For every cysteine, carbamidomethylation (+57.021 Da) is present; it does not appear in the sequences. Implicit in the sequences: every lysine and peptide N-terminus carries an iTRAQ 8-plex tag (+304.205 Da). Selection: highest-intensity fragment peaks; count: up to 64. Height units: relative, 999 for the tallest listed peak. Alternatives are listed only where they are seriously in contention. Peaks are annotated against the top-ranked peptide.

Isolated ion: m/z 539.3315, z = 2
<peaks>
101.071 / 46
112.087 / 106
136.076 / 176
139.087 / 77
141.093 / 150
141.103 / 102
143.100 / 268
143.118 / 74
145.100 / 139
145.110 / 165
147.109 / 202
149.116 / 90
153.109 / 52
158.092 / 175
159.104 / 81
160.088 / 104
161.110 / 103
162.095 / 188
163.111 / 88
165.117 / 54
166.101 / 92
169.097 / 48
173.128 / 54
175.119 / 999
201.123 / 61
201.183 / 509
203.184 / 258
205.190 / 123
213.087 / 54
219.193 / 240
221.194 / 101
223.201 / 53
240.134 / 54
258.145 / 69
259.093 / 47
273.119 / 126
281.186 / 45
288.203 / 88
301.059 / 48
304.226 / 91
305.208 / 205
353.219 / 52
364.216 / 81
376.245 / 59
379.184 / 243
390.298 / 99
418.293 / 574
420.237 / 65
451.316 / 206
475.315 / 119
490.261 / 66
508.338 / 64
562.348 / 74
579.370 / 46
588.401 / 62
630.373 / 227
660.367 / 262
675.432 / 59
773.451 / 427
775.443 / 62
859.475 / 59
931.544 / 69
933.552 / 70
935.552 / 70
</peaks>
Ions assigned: {"imm. R-NH3": 112.087, "y_1-NH3": 158.092, "y_1": 175.119, "internal GLS-H2O": 240.134, "internal GLS": 258.145, "y_2-NH3": 273.119, "a_1": 390.298, "b_1": 418.293, "b_2": 475.315, "y_4": 490.261, "b_3": 588.401, "y_6": 660.367, "b_4": 675.432}
Possible identities:
- LGLSLDR (90%)
Modifications: only the fixed ones
Formula: C40[13C]7H84N13[15N]O14
Calculated mass: 1076.6497 Da
Error: -1.1 ppm
Intensity explained: 31%
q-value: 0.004

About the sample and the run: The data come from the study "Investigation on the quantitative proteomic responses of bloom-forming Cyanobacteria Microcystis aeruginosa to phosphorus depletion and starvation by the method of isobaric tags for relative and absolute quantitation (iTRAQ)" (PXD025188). The sample originates from Microcystis aeruginosa. Recorded for this sample: strain: FACHB-905; material: cells; medium: BG-11 with varied phosphorus; time: 7 days; mixed conditions: phosphorus 5.4 mg/L (2 replicates), 0.054 mg/L (3 replicates), 0 mg/L (3 replicates); fraction: SCX fraction 6. Proteins were proteolysed with trypsin. MS/MS on Q Exactive HF, fragmentation by HCD.